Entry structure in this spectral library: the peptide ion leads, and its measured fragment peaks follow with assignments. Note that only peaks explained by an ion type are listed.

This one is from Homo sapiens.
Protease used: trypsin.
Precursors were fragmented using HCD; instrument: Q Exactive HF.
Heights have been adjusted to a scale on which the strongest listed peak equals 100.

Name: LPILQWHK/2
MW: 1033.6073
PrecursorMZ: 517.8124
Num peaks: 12
101.072 23 Imm-Q
110.072 76 Imm-H
129.103 79 y1-H2O+
130.087 50 y1-NH3+
147.113 100 y1+
159.092 38 Imm-W
183.150 61 a2+
211.145 43 b2+
461.270 69 y7++
711.398 45 y5+
824.481 26 y6+
921.530 19 y7+
Confidence: confident